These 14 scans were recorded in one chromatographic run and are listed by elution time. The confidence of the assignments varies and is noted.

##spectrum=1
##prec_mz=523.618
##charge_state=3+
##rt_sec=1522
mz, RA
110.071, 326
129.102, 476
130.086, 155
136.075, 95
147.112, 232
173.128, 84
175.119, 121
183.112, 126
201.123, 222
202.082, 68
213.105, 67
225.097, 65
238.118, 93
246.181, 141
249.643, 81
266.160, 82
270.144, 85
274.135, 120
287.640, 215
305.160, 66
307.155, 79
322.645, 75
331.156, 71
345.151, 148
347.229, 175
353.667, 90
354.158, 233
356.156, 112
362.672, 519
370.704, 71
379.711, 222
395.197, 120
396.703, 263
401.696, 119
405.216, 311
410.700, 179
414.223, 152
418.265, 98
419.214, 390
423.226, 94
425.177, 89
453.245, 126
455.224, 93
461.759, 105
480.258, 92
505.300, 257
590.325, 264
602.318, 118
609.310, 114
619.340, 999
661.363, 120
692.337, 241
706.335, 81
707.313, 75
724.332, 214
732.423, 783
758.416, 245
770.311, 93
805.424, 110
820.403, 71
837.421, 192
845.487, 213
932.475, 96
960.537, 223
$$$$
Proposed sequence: HKNTQDLLNSATVK
Confidence: 0.99
Also possible: n/a
Theoretical neutral mass: 1567.8318 Da
Explained peaks:
mz,ion
147.112,y1 +K
246.181,y2 +V
347.229,y3 +T
418.265,y4 +A
505.300,y5 +S
619.340,y6 +N
732.423,y7 +L
960.537,y9 +DL
266.160,b2 +HK
609.310,b5 +NTQ
305.160,b5 2+
724.332,b6 +D
362.672,b6 2+
837.421,b7 +L
419.214,b7 2+
129.102,y1-H2O
130.086,y1-NH3
201.123,y4-NH3 2+
602.318,y6-NH3
707.313,b6-NH3
353.667,b6-H2O 2+
354.158,b6-NH3 2+
410.700,b7-NH3 2+
202.082,internal-NS
110.071,immonium H

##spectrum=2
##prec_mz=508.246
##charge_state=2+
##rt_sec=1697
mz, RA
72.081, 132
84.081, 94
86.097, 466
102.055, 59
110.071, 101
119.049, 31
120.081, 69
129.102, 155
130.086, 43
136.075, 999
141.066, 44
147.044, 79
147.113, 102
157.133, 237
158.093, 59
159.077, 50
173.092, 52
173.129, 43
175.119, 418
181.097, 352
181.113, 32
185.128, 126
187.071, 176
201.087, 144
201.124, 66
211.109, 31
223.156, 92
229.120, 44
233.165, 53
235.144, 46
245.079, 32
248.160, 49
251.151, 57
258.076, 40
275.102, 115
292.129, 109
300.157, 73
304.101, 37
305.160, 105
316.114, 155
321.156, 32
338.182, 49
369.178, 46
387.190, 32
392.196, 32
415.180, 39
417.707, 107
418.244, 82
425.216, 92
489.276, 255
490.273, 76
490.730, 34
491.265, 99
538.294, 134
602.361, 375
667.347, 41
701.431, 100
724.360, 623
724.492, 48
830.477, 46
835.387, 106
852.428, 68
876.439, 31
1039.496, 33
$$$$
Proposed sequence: YQGELSYR
Confidence: 0.99
Also possible: n/a
Theoretical neutral mass: 1014.4771 Da
Explained peaks:
mz,ion
175.119,y1 +R
338.182,y2 +Y
425.216,y3 +S
538.294,y4 +L
667.347,y5 +E
724.360,y6 +G
852.428,y7 +Q
292.129,b2 +YQ
158.093,y1-NH3
835.387,y7-NH3
417.707,y7-H2O 2+
275.102,b2-NH3
321.156,a3
159.077,internal-GE-CO
173.129,internal-LS-CO
187.071,internal-GE
201.124,internal-LS
300.157,internal-GEL
387.190,internal-GELS
86.097,immonium L/I
102.055,immonium E
136.075,immonium Y

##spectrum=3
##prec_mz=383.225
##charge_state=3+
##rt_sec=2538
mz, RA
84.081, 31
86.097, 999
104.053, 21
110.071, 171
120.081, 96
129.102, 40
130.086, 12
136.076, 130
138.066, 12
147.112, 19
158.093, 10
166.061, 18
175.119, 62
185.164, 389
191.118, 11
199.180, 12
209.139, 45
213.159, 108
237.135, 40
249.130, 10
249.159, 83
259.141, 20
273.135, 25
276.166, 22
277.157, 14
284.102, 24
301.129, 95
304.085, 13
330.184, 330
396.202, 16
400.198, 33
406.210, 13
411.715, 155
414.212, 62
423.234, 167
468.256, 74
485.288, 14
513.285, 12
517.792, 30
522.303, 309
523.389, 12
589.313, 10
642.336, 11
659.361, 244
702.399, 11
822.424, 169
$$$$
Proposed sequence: IVIYHVFTR
Confidence: 0.99
Also possible: n/a
Theoretical neutral mass: 1146.6550 Da
Explained peaks:
mz,ion
175.119,y1 +R
276.166,y2 +T
423.234,y3 +F
522.303,y4 +V
659.361,y5 +H
330.184,y5 2+
822.424,y6 +Y
411.715,y6 2+
468.256,y7 2+ +I
517.792,y8 2+ +V
213.159,b2 +IV
158.093,y1-NH3
259.141,y2-NH3
406.210,y3-NH3
642.336,y5-NH3
185.164,a2
209.139,internal-HV-CO
237.135,internal-HV
273.135,internal-YH-CO
301.129,internal-YH
400.198,internal-YHV
414.212,internal-IYH
86.097,immonium L/I
110.071,immonium H
120.081,immonium F
136.076,immonium Y

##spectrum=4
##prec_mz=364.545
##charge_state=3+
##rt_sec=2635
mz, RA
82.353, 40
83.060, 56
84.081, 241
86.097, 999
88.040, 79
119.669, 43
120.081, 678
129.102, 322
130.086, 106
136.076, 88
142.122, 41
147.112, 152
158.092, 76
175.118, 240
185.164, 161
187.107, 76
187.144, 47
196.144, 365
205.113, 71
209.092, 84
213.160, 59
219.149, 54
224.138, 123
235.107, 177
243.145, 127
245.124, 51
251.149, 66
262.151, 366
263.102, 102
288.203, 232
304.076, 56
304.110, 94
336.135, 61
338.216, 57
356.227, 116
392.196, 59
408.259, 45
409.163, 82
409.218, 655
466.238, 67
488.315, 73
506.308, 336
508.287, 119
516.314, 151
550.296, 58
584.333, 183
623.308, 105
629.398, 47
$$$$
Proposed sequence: NKIIDVFSR
Confidence: 0.99
Also possible: n/a
Theoretical neutral mass: 1090.6135 Da
Explained peaks:
mz,ion
175.118,y1 +R
262.151,y2 +S
409.218,y3 +F
205.113,y3 2+
508.287,y4 +V
623.308,y5 +D
243.145,b2 +NK
356.227,b3 +I
584.333,b5 +ID
158.092,y1-NH3
245.124,y2-NH3
392.196,y3-NH3
338.216,b3-H2O
235.107,internal-FS
84.081,immonium K-NH3
86.097,immonium L/I
88.040,immonium D
120.081,immonium F

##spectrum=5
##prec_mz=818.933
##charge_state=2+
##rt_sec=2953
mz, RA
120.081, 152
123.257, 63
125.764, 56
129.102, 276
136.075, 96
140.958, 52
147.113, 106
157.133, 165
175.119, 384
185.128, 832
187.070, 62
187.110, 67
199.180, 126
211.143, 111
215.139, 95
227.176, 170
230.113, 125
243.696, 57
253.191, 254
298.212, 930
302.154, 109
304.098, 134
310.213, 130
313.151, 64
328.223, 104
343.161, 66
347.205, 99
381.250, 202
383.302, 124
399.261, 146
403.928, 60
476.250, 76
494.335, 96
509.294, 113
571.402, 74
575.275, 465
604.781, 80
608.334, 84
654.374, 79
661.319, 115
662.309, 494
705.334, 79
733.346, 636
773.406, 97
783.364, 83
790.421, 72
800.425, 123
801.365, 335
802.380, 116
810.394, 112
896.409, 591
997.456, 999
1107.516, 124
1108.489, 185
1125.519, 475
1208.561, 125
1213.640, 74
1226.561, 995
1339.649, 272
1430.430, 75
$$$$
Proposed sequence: IALLTQTYASPSTDR
Confidence: 0.99
Also possible: n/a
Theoretical neutral mass: 1635.8468 Da
Explained peaks:
mz,ion
175.119,y1 +R
575.275,y5
662.309,y6 +S
733.346,y7 +A
896.409,y8 +Y
997.456,y9 +T
1125.519,y10 +Q
1226.561,y11 +T
1339.649,y12 +L
185.128,b2 +IA
298.212,b3 +L
1108.489,y10-NH3
1208.561,y11-H2O
604.781,y11-H2O 2+
661.319,y12-H2O 2+
494.335,b5-H2O
157.133,a2
199.180,internal-LL-CO
215.139,internal-LT
227.176,internal-LL
230.113,internal-TQ
310.213,internal-LLT-H2O
328.223,internal-LLT
343.161,internal-ASPS
399.261,internal-ALLT
136.075,immonium Y

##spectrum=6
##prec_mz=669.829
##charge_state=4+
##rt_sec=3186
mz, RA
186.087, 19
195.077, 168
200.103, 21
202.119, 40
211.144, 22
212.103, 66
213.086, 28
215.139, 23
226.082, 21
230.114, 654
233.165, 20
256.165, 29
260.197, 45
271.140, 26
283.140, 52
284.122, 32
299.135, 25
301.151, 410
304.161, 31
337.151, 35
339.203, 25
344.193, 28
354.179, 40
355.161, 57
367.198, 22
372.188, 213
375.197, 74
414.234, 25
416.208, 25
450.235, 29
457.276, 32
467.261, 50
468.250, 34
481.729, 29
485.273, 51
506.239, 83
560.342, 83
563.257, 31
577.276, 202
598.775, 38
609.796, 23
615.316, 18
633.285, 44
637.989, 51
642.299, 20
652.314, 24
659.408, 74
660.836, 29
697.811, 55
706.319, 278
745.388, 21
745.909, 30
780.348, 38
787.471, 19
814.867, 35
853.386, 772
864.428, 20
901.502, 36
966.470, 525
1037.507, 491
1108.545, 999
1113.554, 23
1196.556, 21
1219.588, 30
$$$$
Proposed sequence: IADHGLSHMYASEFSENQVNSVLK
Confidence: 0.90
Also possible: n/a
Theoretical neutral mass: 2675.2650 Da
Explained peaks:
mz,ion
260.197,y2 +LK
560.342,y5 +NSV
659.408,y6 +V
787.471,y7 +Q
901.502,y8 +N
304.161,b6 2+
416.208,b8 2+ +SH
481.729,b9 2+ +M
563.257,b10 2+ +Y
1196.556,b11 +A
598.775,b11 2+
642.299,b12 2+ +S
780.348,b14 2+ +EF
706.319,b19 3+
215.139,y4-NH3 2+
633.285,b12-H2O 2+
697.811,b13-H2O 2+
814.867,b15-H2O 2+
Probable co-eluting peptide: TQAALFEAMAER, 2+, precursor 669.33. Ions: b2 230.114, b3 301.151, b4 372.188, y3 375.197, b5 485.273, y4 506.239, y5 577.276, y7 853.386, y8 966.470, y9 1037.507, y10 1108.545

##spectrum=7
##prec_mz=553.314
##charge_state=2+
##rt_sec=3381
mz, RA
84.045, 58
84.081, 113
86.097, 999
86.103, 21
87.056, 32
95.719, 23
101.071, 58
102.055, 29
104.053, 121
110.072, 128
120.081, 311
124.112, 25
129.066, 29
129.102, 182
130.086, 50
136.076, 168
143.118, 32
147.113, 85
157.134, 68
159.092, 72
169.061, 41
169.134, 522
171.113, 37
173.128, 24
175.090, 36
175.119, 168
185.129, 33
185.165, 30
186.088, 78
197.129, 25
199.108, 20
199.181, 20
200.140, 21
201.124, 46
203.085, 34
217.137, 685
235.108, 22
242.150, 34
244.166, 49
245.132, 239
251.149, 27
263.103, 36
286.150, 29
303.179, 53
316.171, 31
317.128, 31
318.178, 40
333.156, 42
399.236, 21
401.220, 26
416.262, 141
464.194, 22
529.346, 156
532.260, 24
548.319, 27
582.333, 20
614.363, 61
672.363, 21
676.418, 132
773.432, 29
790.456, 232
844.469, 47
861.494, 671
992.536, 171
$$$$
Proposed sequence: IMANFLLQR
Confidence: 0.99
Also possible: n/a
Theoretical neutral mass: 1104.6114 Da
Explained peaks:
mz,ion
175.119,y1 +R
303.179,y2 +Q
416.262,y3 +L
529.346,y4 +L
676.418,y5 +F
790.456,y6 +N
861.494,y7 +A
992.536,y8 +M
245.132,b2 +IM
316.171,b3 +A
286.150,y2-NH3
399.236,y3-NH3
773.432,y6-NH3
844.469,y7-NH3
217.137,a2
175.090,internal-MA-CO
186.088,internal-AN
203.085,internal-MA
242.150,internal-LQ
317.128,internal-MAN
333.156,internal-ANF
464.194,internal-MANF
84.045,immonium Q-NH3
86.097,immonium L/I
87.056,immonium N
101.071,immonium Q
104.053,immonium M
120.081,immonium F

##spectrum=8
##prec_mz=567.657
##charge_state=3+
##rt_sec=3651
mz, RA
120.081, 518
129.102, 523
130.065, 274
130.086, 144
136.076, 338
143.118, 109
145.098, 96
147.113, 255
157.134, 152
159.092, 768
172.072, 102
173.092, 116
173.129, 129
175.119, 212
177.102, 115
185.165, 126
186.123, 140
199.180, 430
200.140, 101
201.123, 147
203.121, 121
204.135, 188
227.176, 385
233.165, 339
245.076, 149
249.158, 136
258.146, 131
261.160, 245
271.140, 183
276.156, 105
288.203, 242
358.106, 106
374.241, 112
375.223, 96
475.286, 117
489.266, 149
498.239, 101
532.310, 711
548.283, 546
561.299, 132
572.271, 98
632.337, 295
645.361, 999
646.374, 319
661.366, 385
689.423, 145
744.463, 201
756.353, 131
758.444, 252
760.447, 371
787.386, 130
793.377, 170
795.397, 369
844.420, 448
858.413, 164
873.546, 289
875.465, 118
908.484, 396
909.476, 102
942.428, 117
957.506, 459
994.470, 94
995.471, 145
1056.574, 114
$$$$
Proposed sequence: GFDKPEIGIVLGTGLGK
Confidence: 0.99
Also possible: n/a
Theoretical neutral mass: 1699.9509 Da
Explained peaks:
mz,ion
147.113,y1 +K
204.135,y2 +G
374.241,y4 +GL
475.286,y5 +T
532.310,y6 +G
744.463,y8 +VL
844.420,b8
957.506,b9 +I
1056.574,b10 +V
129.102,y1-H2O
130.086,y1-NH3
186.123,y2-H2O
258.146,y6-NH3 2+
177.102,a2
120.081,immonium F
Probable co-eluting peptide: ATGNLDPSWLGVNVEK, 3+, precursor 567.29. Ions: b2 173.092, y2 276.156, y3 375.223, y4 489.266, b6 572.271, y6 645.361, b8 756.353, y7 758.444, b9 942.428

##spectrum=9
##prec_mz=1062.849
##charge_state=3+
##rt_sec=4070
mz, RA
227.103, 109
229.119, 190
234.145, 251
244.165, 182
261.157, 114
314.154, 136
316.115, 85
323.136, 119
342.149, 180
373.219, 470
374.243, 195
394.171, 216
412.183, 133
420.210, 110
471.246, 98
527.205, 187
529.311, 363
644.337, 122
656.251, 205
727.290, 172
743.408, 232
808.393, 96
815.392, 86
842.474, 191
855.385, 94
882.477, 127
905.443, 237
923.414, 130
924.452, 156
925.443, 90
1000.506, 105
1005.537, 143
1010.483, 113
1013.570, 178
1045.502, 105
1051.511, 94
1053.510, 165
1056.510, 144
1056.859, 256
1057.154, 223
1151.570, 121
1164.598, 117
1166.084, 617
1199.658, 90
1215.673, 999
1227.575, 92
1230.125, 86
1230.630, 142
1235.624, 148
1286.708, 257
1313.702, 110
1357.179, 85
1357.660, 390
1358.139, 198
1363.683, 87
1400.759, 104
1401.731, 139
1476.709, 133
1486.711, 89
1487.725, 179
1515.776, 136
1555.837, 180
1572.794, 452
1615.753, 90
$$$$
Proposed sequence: QAAAADEAKPTLGDANDALQALKDKMEADSK
Confidence: 0.90
Also possible: n/a
Theoretical neutral mass: 3185.5510 Da
Explained peaks:
mz,ion
234.145,y2 +SK
420.210,y4 +AD
808.393,y7 +KME
923.414,y8 +D
1051.511,y9 +K
1164.598,y10 +L
1235.624,y11 +A
1363.683,y12 +Q
924.452,y17 2+
1010.483,y19 2+ +GD
1166.084,y22 2+ +PTL
1230.125,y23 2+ +K
1056.859,p-H2O 3+
1230.630,y23 2+ isotope

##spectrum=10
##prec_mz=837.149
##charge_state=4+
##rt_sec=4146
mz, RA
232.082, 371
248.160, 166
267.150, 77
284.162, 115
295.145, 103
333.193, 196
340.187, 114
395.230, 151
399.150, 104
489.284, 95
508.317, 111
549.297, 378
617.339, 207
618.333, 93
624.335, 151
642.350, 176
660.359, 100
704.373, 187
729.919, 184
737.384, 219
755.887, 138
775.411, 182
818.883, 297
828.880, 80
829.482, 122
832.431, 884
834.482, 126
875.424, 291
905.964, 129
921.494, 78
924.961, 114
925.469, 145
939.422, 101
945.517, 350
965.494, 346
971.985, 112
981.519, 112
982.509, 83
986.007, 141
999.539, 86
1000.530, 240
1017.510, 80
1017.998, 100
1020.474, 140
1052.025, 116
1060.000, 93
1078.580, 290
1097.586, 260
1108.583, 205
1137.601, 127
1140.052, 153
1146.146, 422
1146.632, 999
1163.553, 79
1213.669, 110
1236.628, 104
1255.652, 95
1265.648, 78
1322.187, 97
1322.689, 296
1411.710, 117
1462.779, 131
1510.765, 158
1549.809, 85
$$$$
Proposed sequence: FFVDPGEDIYEGQVIGENSRGDDMTVNITK
Confidence: 0.60
Also possible: other, probability 0.40
Explained peaks:
mz,ion
248.160,y2 +TK
818.883,y15 2+
875.424,y16 2+ +I
924.961,y17 2+ +V
1017.510,y19 2+ +GQ
1163.553,y21 2+ +YE
295.145,b2 +FF
1020.474,b9
267.150,a2
925.469,y17 2+ isotope

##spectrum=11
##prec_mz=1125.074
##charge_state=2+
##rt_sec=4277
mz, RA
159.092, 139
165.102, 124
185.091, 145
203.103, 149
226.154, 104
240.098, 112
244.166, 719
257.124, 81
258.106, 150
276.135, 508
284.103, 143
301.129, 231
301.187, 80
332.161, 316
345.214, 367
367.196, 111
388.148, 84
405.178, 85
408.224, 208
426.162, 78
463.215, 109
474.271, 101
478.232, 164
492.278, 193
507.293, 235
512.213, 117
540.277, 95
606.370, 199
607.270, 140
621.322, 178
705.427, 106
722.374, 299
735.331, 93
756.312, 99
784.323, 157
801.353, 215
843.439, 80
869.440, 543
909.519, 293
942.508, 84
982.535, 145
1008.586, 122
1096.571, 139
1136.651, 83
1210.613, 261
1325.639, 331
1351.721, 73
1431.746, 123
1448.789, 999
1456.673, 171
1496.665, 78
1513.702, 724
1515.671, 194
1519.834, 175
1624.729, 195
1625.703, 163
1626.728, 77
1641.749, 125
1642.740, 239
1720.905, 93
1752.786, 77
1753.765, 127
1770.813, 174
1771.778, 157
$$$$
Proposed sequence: WNLDSNAPSQQVGFVVVNFK
Confidence: 0.99
Also possible: n/a
Theoretical neutral mass: 2248.1277 Da
Explained peaks:
mz,ion
408.224,y3 +NFK
507.293,y4 +V
606.370,y5 +V
705.427,y6 +V
909.519,y8 +GF
1008.586,y9 +V
1136.651,y10 +Q
1351.721,y12 +SQ
1448.789,y13 +P
1519.834,y14 +A
1720.905,y16 +SN
301.129,b2 +WN
801.353,b7
1431.746,y13-NH3
284.103,b2-NH3
512.213,b4-NH3
784.323,b7-NH3
388.148,internal-DSNA
540.277,internal-PSQQV
159.092,immonium W

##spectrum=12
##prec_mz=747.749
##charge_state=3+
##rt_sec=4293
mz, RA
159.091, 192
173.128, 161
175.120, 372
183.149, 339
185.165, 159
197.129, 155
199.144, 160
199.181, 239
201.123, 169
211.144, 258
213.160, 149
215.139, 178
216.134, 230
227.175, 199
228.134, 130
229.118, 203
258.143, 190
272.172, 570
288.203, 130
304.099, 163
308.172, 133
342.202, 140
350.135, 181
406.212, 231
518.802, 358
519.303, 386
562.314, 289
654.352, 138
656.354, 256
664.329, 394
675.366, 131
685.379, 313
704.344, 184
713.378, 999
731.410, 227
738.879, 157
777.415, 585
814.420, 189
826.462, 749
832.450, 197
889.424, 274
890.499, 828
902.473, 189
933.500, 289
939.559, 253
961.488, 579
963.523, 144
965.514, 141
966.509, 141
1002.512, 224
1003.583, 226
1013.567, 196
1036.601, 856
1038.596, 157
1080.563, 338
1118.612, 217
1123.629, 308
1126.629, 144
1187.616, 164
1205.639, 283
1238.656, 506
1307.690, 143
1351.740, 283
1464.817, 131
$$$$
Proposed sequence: SKGYEVLLLDSPIIGHLMQK
Confidence: 0.99
Also possible: n/a
Theoretical neutral mass: 2240.2239 Da
Explained peaks:
mz,ion
406.212,y3 +MQK
656.354,y5 +HL
713.378,y6 +G
826.462,y7 +I
1036.601,y9 +PI
518.802,y9 2+
1123.629,y10 +S
562.314,y10 2+
1238.656,y11 +D
1351.740,y12 +L
1464.817,y13 +L
216.134,b2 +SK
664.329,b6
777.415,b7 +L
890.499,b8 +L
1003.583,b9 +L
1118.612,b10 +D
1205.639,b11 +S
258.143,y2-NH3
183.149,internal-PI-CO
185.165,internal-VL-CO
199.181,internal-LL-CO
201.123,internal-EV-CO
211.144,internal-PI
213.160,internal-VL
227.175,internal-LL
229.118,internal-EV
308.172,internal-IGH
342.202,internal-EVL
350.135,internal-GYE
519.303,y9 2+ isotope

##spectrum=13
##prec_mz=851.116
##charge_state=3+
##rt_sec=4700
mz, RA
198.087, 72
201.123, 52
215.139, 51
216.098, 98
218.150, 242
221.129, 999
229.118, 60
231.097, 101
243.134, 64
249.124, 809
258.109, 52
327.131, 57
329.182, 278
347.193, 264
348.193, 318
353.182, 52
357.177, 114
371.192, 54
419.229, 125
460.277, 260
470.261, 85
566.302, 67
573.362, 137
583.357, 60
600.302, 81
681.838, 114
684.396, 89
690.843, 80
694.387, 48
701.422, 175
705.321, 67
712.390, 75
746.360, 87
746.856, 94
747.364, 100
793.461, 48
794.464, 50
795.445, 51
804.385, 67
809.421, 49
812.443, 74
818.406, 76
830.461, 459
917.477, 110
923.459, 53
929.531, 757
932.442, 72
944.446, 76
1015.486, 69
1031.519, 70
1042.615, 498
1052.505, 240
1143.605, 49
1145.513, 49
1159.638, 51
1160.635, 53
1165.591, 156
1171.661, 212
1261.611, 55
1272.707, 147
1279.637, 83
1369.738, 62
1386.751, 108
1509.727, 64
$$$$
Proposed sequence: TFVAFKDNELNTEIVEQLLEAK
Confidence: 0.99
Also possible: n/a
Theoretical neutral mass: 2550.3217 Da
Explained peaks:
mz,ion
218.150,y2 +AK
347.193,y3 +E
460.277,y4 +L
573.362,y5 +L
701.422,y6 +Q
830.461,y7 +E
929.531,y8 +V
1042.615,y9 +I
1171.661,y10 +E
1272.707,y11 +T
1386.751,y12 +N
249.124,b2 +TF
348.193,b3 +V
419.229,b4 +A
566.302,b5 +F
694.387,b6 +K
809.421,b7 +D
923.459,b8 +N
1052.505,b9 +E
1165.591,b10 +L
1279.637,b11 +N
690.843,b12 2+ +T
1509.727,b13 +E
201.123,y2-NH3
329.182,y3-H2O
684.396,y6-NH3
1143.605,y20-NH3 2+
681.838,b12-H2O 2+
746.360,b13-H2O 2+
746.856,b13-NH3 2+
221.129,a2
198.087,internal-NT-H2O
215.139,internal-EL-CO
216.098,internal-NT
229.118,internal-VE
231.097,internal-TE
243.134,internal-EL
258.109,internal-EQ
353.182,internal-EQL-H2O
357.177,internal-NEL
371.192,internal-EQL
470.261,internal-IVEQ
747.364,b13-NH3 2+ isotope

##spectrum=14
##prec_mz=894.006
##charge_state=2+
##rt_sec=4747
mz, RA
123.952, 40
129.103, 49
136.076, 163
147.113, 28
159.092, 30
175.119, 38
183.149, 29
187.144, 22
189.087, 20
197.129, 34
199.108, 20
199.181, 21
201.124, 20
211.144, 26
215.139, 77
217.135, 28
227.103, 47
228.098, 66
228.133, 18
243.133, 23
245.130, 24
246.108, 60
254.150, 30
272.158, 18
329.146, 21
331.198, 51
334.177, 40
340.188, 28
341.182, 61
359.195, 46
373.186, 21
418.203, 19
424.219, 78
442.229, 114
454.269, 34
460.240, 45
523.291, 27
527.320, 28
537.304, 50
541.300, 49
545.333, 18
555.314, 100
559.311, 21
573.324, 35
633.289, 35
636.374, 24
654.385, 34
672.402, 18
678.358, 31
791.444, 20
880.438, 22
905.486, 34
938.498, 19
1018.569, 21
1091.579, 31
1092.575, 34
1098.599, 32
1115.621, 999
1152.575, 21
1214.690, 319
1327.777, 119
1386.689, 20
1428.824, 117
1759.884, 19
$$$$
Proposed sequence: TSGLTIVPLNLFINER
Confidence: 0.99
Also possible: n/a
Theoretical neutral mass: 1785.9989 Da
Explained peaks:
mz,ion
175.119,y1 +R
418.203,y3 +NE
678.358,y5 +FI
791.444,y6 +L
905.486,y7 +N
1018.569,y8 +L
1115.621,y9 +P
1214.690,y10 +V
1327.777,y11 +I
1428.824,y12 +T
189.087,b2 +TS
246.108,b3 +G
359.195,b4 +L
460.240,b5 +T
573.324,b6 +I
1098.599,y9-NH3
228.098,b3-H2O
341.182,b4-H2O
442.229,b5-H2O
555.314,b6-H2O
654.385,b7-H2O
331.198,a4
545.333,a6
183.149,internal-PL-CO
187.144,internal-LT-CO
197.129,internal-VP
211.144,internal-PL
215.139,internal-LT
228.133,internal-LN
254.150,internal-GLT-H2O
272.158,internal-GLT

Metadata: The sample analysed here came from Maribacter sp. MAR_2009_72. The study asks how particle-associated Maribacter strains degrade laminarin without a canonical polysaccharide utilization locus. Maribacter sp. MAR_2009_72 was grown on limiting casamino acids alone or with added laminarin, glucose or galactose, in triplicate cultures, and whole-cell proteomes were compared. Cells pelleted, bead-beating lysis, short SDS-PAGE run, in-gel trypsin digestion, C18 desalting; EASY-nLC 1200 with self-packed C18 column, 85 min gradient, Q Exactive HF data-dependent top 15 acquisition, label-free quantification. Sample conditions: strain: MAR_2009_72 (DSM 29384); material: cells; medium: HaHa_100V with 0.3 g/L casamino acids; treatment: galactose; dose: 2 g/L; time: harvest at OD600 0.25. Protein cleavage by trypsin. Recorded with HCD fragmentation (instrument: Q Exactive HF).